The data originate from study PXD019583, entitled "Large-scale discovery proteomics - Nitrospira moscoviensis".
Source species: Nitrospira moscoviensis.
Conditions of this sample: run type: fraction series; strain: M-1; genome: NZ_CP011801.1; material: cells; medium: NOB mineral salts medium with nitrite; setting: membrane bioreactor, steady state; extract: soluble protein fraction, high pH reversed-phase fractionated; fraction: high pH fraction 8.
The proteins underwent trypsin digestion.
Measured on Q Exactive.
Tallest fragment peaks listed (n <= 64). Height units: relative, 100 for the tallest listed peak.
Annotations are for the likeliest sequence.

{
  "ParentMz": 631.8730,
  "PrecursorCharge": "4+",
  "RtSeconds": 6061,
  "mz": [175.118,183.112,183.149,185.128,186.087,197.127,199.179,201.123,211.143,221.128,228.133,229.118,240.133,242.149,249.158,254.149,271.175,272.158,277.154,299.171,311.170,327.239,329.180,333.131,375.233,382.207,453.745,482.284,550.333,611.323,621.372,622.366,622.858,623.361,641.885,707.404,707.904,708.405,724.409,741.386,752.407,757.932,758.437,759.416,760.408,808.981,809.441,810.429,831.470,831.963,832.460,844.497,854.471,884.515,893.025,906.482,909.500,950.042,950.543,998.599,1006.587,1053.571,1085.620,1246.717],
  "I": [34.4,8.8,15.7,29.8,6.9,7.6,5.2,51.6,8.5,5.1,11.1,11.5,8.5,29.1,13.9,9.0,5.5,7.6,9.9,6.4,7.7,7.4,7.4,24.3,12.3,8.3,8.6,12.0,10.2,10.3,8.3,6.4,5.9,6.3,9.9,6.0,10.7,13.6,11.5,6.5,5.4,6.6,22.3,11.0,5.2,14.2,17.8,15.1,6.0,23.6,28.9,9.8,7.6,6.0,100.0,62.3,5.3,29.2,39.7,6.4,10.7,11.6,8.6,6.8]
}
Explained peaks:
175.12  y1
183.11  int. IS-H2O
183.15  int. PL-CO
185.13  b2
201.12  int. IS
211.14  int. PL
228.13  int. LN
242.15  b3
254.15  int. ISA-H2O
272.16  int. ISA
299.17  int. ALN
329.18  int. GISA
453.75  y8-NH3^2
482.28  y4
611.32  y5
724.41  y6
808.98  y14^2
844.50  y15^2
884.52  y16-NH3^2
893.03  y16^2
906.48  y8-NH3
950.04  y17^2
950.54  y17^2 isotope
1006.59  y18^2
1085.62  y20^2
1246.72  y11
Proposed sequence: AIGISALNPATLRPLLAQLEAHVR (very strong)
Chemical formula: C113H194N34O31; Theoretical neutral mass: 2523.4649 Da; Mass error: -0.8 ppm; Share of listed intensity explained: 58%; Cleavages seen: 13 of 23; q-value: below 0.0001; Protein match: GTPase HflX (hflX, A0A0K2GCC3); Location: 480-503; Residues the ladder does not order: A1-I2, S5-A6, T11-R13, P14-Q18, A21-V23